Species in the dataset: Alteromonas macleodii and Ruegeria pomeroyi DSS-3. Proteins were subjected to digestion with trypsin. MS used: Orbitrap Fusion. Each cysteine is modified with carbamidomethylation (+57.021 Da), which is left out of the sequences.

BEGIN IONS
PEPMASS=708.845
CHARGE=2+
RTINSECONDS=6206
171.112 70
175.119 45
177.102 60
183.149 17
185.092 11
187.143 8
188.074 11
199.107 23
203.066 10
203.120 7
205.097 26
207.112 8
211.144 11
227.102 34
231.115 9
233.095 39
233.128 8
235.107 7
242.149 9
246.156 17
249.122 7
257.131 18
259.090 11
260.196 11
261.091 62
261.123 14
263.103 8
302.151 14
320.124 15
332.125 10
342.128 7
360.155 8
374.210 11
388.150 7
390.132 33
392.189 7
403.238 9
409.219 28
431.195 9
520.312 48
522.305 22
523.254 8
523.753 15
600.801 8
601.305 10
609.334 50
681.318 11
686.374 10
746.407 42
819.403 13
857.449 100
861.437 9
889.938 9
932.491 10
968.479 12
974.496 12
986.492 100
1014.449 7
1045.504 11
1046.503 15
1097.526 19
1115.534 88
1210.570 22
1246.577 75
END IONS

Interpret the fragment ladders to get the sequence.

Precursor record: m/z 708.845 | charge 2+ | neutral mass 1415.675 Da.

y ions in order from the C-terminus, measured from water plus a proton (19.018):
y1 175.119: +156.101 = R
y2 246.156: +71.037 = A
y3 409.219: +163.063 = Y
y4 522.305: +113.086 = L/I
y5 609.334: +87.029 = S
y7 857.449: +248.115 = maybe F + T; order not shown
y8 986.492: +129.043 = E
y9 1115.534: +129.042 = E
y10 1246.577: +131.043 = M
Going from the last y ion to the whole peptide (MH+): 170.11 = maybe A + V, or G + L/I; order not shown

b fragments, read from the N-terminus, starting with one proton (1.007):
b2 171.112: +170.105 = maybe A + V, or G + L/I; order not shown
b3 302.151: +131.039 = M
b4 431.195: +129.044 = E

The steps fix {170.105}MEE{248.115}SLYAR, where a mass stands for residues that they leave open. Mass does not tell L from I, so L stands for either.

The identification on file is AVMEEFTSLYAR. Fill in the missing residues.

Gap 170.105 -> AV (170.106)
Gap 248.115 -> FT (248.116)
The peptide's calculated mass is 1415.676 Da.

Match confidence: 0.99
Ion assignments: [(171.112, "b2"), (175.119, "y1"), (203.120, "internal VM-CO"), (207.112, "internal YA-CO"), (231.115, "internal VM"), (233.095, "internal ME-CO"), (235.107, "internal YA"), (246.156, "y2"), (249.122, "internal FT"), (259.090, "internal EE"), (261.091, "internal ME"), (302.151, "b3"), (360.155, "internal VME"), (390.132, "internal MEE"), (392.189, "y3-NH3"), (409.219, "y3"), (431.195, "b4"), (522.305, "y4"), (609.334, "y5"), (857.449, "y7"), (968.479, "y8-H2O"), (986.492, "y8"), (1097.526, "y9-H2O"), (1115.534, "y9"), (1246.577, "y10")]
Looks chimeric with: GFDSFDPEPYLK (2+), giving b2 205.097, y2 260.196, b3 320.124, y4 520.312, y6 746.407, y7 861.437